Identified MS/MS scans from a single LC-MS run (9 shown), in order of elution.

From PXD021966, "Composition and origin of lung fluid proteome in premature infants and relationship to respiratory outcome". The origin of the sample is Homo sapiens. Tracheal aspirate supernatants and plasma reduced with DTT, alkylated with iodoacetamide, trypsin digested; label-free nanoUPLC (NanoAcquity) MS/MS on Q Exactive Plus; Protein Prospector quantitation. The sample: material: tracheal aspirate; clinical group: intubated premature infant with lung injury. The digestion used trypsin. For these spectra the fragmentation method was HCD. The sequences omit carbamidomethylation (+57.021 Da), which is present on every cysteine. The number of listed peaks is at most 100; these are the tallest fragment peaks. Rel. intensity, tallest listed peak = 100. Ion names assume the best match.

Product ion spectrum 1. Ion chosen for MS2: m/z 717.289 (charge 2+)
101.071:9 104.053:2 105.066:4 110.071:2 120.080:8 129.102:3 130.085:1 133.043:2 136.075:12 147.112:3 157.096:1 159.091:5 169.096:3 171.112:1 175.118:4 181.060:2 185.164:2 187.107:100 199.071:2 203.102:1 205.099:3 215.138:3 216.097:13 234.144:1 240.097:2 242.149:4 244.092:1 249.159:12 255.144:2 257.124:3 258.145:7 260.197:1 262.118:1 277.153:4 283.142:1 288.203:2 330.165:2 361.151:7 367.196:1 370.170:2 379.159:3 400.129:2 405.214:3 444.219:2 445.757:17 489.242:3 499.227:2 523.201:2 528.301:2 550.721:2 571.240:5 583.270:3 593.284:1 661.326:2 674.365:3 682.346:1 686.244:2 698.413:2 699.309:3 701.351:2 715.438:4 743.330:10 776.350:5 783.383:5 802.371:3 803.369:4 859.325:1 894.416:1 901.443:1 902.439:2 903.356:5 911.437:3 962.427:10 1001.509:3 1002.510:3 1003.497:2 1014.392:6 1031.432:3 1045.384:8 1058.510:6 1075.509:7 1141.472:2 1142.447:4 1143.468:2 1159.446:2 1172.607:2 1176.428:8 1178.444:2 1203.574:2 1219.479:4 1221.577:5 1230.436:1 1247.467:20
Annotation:
187.107 y2
258.145 y3
262.118 b2
859.325 b6
1045.384 b8
523.201 b8 2+
1176.428 b9
1247.467 b10
169.096 y2-H2O
1230.436 b10-NH3
1219.479 a10
104.053 imm. M
110.071 imm. H
120.080 imm. F
133.043 imm. C(cam)
159.091 imm. W
Best hit: FNWNHCGEMAPA
Reliability: confident
Bond coverage: 5 of 11
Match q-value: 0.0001
From protein: Folate receptor alpha (FOLR1, P15328)
Position in protein: 84-95
Protein's organism: Homo sapiens

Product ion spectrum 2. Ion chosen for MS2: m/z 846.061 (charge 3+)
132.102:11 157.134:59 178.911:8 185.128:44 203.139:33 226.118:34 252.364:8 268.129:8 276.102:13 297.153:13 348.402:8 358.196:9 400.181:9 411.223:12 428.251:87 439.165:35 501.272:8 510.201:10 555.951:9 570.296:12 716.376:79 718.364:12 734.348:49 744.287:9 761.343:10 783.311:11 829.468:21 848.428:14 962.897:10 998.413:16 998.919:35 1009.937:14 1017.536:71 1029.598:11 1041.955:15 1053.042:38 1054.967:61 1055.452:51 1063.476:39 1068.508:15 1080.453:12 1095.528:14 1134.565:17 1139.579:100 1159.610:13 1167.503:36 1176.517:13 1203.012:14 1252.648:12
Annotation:
132.102 y1
203.139 y2
428.251 y4
1095.528 y9
1176.517 y20 2+
185.128 b2
998.413 b17 2+
1054.967 b18 2+
1167.503 b20 2+
1203.012 b21 2+
411.223 y4-NH3
157.134 a2
297.153 int PQA
998.919 b17 2+ iso1
Best hit: AIVDCGFEHPSEVQHECIPQAI
Reliability: fairly confident
Bond coverage: 6 of 21
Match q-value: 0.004

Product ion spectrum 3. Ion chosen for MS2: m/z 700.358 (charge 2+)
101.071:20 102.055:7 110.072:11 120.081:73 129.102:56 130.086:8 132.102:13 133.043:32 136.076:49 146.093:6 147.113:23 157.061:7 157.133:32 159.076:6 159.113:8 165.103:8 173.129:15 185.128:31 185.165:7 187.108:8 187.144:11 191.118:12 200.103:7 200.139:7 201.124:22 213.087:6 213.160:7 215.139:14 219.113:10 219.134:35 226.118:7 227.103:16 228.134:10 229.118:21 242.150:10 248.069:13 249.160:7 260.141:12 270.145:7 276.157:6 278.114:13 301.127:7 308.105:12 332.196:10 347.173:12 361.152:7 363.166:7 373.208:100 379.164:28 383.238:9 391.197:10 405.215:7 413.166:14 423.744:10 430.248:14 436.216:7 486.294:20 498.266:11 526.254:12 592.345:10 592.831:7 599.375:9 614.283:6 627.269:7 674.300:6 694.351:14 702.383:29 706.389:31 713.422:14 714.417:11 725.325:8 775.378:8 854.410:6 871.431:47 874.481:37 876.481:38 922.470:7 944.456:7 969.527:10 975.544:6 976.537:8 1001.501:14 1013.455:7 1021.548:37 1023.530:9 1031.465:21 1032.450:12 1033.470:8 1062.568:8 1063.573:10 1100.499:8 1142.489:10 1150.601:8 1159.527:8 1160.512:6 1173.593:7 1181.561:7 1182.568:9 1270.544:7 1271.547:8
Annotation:
132.102 y1
219.134 y2
379.164 y3
229.118 b2
592.345 b5
706.389 b6
874.481 b8
1021.548 b9
361.152 y3-H2O
201.124 a2
102.055 imm. E
110.072 imm. H
120.081 imm. F
133.043 imm. C(cam)
Best hit: VELLHNPAFCSL
Reliability: confident
Bond coverage: 7 of 11
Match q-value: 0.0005
From protein: Complement C3 (C3, P01024)
Position in protein: 864-875
Protein's organism: Homo sapiens

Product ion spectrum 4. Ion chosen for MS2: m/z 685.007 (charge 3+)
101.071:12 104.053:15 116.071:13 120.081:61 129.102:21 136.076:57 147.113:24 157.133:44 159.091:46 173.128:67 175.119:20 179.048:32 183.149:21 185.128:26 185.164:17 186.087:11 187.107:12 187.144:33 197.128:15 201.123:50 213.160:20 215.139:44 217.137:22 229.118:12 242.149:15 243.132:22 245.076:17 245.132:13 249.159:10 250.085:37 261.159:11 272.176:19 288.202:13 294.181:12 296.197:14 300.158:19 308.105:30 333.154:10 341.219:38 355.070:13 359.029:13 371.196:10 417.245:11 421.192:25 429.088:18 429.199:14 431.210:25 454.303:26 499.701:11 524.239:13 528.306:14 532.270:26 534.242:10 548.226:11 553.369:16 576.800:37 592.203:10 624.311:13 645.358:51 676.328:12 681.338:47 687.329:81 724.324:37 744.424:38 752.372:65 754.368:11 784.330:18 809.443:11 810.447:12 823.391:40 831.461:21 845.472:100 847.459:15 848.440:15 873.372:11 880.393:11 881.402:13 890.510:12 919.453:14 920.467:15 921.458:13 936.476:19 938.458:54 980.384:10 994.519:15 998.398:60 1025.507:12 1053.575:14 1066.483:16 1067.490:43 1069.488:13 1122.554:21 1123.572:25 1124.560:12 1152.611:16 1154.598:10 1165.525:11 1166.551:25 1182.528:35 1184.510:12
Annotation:
175.119 y1
288.202 y2
417.245 y3
532.270 y4
645.358 y5
744.424 y6
845.472 y7
528.306 y9 2+
524.239 b5
998.398 b10
499.701 b10 2+
548.226 b11 2+
1152.611 y10-H2O
980.384 b10-H2O
752.372 b15-H2O 2+
104.053 imm. M
Best hit: TDGLHNMGGDPITVIDEIR
Reliability: confident
Bond coverage: 10 of 18
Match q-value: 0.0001
From protein: Complement factor B (CFB, P00751)
Position in protein: 388-406
Protein's organism: Homo sapiens

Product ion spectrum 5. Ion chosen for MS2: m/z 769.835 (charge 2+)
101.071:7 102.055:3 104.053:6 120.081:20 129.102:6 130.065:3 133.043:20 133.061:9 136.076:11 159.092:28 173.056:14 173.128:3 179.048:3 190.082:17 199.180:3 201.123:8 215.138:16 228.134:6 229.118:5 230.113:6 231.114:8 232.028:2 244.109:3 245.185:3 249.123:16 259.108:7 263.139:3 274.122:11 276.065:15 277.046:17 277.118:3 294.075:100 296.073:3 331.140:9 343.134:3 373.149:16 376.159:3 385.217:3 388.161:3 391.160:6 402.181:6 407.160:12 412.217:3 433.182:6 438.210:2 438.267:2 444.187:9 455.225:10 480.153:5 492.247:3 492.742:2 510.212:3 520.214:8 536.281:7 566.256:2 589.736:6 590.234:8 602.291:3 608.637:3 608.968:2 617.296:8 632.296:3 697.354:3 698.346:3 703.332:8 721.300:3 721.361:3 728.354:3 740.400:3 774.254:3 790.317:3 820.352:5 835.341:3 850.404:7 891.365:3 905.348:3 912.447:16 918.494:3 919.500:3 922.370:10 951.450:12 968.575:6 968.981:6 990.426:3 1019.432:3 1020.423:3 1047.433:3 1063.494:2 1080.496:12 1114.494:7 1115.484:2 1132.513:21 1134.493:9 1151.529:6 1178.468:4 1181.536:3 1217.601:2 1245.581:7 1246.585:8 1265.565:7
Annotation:
294.075 y2
407.160 y3
617.296 y5
990.426 y10
402.181 b4
721.300 b7
922.370 b10
1019.432 b11
1132.513 b12
1245.581 b13
276.065 y2-H2O
790.317 b8-H2O
1114.494 b12-H2O
101.071 a2
1217.601 a13
480.153 int CFGD
120.081 imm. F
133.043 imm. C(cam)
1246.585 b13 iso1
Best hit: AGICFGDSGGPLICD
Reliability: confident
Bond coverage: 7 of 14
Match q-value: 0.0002
From protein: Myeloblastin (PRTN3, P24158)
Position in protein: 196-210
Protein's organism: Homo sapiens

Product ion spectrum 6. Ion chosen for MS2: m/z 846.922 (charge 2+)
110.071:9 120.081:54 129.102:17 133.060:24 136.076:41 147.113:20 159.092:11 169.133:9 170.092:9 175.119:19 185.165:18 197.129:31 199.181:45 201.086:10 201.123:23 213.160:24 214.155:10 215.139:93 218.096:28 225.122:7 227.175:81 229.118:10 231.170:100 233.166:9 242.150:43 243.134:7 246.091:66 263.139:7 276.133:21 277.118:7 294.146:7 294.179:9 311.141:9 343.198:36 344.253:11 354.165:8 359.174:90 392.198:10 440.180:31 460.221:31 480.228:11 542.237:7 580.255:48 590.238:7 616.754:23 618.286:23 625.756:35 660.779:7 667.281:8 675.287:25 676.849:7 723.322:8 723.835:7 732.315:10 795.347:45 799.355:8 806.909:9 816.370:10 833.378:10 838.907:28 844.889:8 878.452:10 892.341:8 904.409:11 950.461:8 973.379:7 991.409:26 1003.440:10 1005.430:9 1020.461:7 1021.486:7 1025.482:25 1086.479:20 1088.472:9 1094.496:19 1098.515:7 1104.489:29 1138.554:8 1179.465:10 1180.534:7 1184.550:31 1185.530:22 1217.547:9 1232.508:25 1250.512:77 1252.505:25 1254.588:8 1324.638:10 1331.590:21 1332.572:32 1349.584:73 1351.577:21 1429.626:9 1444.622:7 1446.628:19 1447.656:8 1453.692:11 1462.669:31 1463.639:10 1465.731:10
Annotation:
231.170 y2
344.253 y3
246.091 b2
359.174 b3
460.221 b4
618.286 b6
833.378 b8
904.409 b9
1179.465 b11
1250.512 b12
1349.584 b13
1462.669 b14
213.160 y2-H2O
816.370 b8-NH3
1232.508 b12-H2O
1331.590 b13-H2O
1332.572 b13-NH3
218.096 a2
Best hit: NMITGTSQADCAVLIV
Reliability: confident
Bond coverage: 10 of 15
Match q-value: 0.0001

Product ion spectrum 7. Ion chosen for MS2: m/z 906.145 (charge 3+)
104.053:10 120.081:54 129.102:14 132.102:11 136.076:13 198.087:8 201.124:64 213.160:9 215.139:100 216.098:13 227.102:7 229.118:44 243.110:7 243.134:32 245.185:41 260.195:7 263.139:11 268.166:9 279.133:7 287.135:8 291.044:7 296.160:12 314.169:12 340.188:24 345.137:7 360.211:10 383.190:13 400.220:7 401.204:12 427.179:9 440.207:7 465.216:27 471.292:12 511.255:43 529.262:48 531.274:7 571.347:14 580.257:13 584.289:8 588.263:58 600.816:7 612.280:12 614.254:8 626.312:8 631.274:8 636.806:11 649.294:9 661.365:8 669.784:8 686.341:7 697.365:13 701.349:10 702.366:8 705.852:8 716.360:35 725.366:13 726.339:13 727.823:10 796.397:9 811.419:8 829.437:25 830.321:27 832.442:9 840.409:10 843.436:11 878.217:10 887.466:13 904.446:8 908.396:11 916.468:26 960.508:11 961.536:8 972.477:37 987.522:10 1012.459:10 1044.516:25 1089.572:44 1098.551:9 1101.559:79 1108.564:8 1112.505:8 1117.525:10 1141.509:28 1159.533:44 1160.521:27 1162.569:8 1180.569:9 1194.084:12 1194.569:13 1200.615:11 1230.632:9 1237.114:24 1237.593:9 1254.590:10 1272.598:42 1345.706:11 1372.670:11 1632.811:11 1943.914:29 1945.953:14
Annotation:
132.102 y1
245.185 y2
360.211 y3
832.442 y7
243.134 b2
314.169 b3
401.204 b4
529.262 b5
626.312 b6
840.409 b8
1012.459 b10
1159.533 b11
1272.598 b12
296.160 b3-H2O
383.190 b4-H2O
511.255 b5-H2O
1141.509 b11-H2O
1254.590 b12-H2O
215.139 a2
198.087 int GAS-H2O
216.098 int GAS
287.135 int ASQ
400.220 int LASQ
427.179 int PDVD
588.263 int PEFVD
631.274 int PDVDGF
701.349 int PEFVDI
120.081 imm. F
Best hit: ELASQPDVDGFLVGGASLKPEFVDII
Reliability: confident
Bond coverage: 13 of 25
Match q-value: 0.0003
From protein: Triosephosphate isomerase (TPI1, P60174)
Position in protein: 220-245
Protein's organism: Homo sapiens

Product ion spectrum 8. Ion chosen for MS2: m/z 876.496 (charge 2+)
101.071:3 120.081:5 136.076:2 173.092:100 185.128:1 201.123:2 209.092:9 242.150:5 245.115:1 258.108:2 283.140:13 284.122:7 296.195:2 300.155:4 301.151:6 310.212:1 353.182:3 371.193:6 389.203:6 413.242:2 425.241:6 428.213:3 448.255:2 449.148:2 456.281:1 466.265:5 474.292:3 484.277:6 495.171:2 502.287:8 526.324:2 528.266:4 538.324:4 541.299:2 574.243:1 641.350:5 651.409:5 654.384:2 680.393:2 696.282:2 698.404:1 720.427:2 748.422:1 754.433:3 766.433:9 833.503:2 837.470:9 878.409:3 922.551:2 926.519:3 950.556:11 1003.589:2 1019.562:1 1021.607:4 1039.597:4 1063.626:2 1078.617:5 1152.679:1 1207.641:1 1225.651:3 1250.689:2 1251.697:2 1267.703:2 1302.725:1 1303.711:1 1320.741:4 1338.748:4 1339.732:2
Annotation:
173.092 y2
301.151 y3
1250.689 y12
201.123 b2
389.203 b4
502.287 b5
698.404 b7
926.519 b9
1039.597 b10
1152.679 b11
1267.703 b12
1338.748 b13
283.140 y3-H2O
284.122 y3-NH3
371.193 b4-H2O
484.277 b5-H2O
680.393 b7-H2O
1021.607 b10-H2O
1320.741 b13-H2O
474.292 a5
185.128 int AI
242.150 int IQ
300.155 int IDA
310.212 int LPV
425.241 int PVLD
428.213 int DAIQ
538.324 int PVLDL
651.409 int PVLDLI
101.071 imm. Q
1251.697 y12 iso1
Best hit: ISTSLPVLDLIDAIQPG
Reliability: confident
Bond coverage: 11 of 16
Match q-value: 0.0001
From protein: Plastin-2 (LCP1, P13796)
Position in protein: 546-562
Protein's organism: Homo sapiens

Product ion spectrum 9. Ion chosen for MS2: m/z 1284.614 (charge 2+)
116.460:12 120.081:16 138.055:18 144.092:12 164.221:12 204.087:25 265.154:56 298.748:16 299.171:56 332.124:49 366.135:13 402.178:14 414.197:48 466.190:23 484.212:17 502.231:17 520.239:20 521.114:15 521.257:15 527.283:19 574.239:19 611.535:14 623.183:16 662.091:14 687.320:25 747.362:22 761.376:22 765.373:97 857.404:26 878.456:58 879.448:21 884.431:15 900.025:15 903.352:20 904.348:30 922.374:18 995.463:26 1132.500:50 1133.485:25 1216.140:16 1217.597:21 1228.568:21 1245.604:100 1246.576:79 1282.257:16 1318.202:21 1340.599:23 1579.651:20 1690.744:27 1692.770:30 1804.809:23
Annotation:
265.154 y2
765.373 y7
878.456 y8
402.178 b4
922.374 b10
1132.500 b12
1690.744 b17
747.362 y7-H2O
904.348 b10-H2O
299.171 int IQG
414.197 int QGID
502.231 int LICD
120.081 imm. F
Best hit: AGICFGDSGGPLICDGIIQGIDSFV
Reliability: fairly confident
Bond coverage: 6 of 24
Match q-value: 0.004
From protein: Myeloblastin (PRTN3, P24158)
Position in protein: 196-220
Protein's organism: Homo sapiens